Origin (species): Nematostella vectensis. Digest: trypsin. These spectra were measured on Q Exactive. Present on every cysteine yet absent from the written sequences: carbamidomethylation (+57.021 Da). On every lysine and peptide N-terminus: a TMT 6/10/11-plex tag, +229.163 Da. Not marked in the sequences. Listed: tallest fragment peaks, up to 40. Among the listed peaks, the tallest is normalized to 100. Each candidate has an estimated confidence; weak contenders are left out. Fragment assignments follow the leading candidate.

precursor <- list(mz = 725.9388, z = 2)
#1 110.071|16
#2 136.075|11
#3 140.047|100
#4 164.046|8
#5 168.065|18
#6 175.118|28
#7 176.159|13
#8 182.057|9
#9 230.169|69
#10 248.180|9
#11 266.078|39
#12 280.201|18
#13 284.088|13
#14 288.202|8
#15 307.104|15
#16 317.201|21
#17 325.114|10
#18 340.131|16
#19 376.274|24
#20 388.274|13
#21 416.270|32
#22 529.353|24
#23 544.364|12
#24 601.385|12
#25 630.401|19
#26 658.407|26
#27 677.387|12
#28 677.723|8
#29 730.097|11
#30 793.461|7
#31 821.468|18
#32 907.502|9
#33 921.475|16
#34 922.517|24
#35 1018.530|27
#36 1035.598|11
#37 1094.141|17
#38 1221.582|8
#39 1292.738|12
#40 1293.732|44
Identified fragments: 376.274 (y1 +K), 544.364 (y3 +PA), 601.385 (y4 +G), 658.407 (y5 +G), 821.468 (y6 +Y), 922.517 (y7 +T), 1035.598 (y8 +I), 317.201 (b1 +S), 416.270 (b2 +V), 529.353 (b3 +I), 630.401 (b4 +T), 793.461 (b5 +Y), 907.502 (b7 +GG), 388.274 (a2), 136.075 (immonium Y), 230.169 (whole tag)
Suggested sequence: SVITYGGPAK - 99%
Molecular formula: C61[13C]8H113N13[15N]2O18 | Calculated mass: 1449.8597 Da | Explained intensity: 41% | Backbone bonds with an ion: 8 of 9 | Organism: Nematostella vectensis | Termini: one end was not made by the enzyme | Stretches of unproven order: P8-A9